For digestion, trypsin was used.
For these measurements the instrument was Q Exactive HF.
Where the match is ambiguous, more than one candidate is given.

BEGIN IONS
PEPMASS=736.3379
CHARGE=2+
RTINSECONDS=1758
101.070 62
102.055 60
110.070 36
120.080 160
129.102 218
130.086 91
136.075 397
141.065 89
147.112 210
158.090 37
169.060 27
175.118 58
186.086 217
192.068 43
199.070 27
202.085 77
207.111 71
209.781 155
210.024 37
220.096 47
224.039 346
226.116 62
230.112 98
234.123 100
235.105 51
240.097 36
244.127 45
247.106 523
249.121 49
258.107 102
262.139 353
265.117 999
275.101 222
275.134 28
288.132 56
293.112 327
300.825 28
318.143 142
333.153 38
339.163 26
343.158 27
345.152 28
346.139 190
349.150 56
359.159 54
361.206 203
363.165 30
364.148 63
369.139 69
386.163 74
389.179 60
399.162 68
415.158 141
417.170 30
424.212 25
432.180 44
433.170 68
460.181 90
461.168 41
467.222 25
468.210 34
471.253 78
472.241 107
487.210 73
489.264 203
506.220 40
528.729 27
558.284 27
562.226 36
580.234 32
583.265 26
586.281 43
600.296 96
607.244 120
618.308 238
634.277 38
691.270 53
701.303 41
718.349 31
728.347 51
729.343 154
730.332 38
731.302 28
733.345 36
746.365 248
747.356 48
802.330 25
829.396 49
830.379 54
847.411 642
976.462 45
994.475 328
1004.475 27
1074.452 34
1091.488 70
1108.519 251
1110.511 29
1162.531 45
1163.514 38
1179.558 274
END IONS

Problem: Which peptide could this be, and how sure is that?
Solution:
1. EYANFTQEQVDK: 0.99

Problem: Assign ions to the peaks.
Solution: 147.11 is y1 | 262.14 is y2 | 361.21 is y3 | 489.26 is y4 | 618.31 is y5 | 746.37 is y6 | 847.41 is y7 | 424.21 is y7++ | 994.48 is y8 | 1108.52 is y9 | 1179.56 is y10 | 293.11 is b2 | 364.15 is b3 | 129.10 is y1-H2O | 130.09 is y1-NH3 | 244.13 is y2-H2O | 471.25 is y4-H2O | 472.24 is y4-NH3 | 600.30 is y5-H2O | 728.35 is y6-H2O | 729.34 is y6-NH3 | 829.40 is y7-H2O | 830.38 is y7-NH3 | 976.46 is y8-H2O | 1091.49 is y9-NH3 | 1162.53 is y10-NH3 | 275.10 is b2-H2O | 346.14 is b3-H2O | 460.18 is b4-H2O | 461.17 is b4-NH3 | 607.24 is b5-H2O | 102.06 is a1 | 265.12 is a2 | 158.09 is internal AN-CO | 186.09 is internal AN | 207.11 is internal YA-CO | 230.11 is internal TQ | 235.11 is internal YA | 240.10 is internal QE-H2O | 249.12 is internal FT | 258.11 is internal QE | 333.15 is internal ANF | 343.16 is internal QVD | 345.15 is internal NFT-H2O | 349.15 is internal YAN | 363.17 is internal NFT | 386.16 is internal QEQ | 487.21 is internal TQEQ | 506.22 is internal FTQE | 101.07 is imm(Q) | 120.08 is imm(F) | 136.08 is imm(Y)

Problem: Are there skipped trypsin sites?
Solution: No.

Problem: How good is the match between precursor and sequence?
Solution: The calculated m/z equals 736.3386; accordingly, the error equals -1.0 ppm.

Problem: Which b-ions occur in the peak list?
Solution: b2 and b3.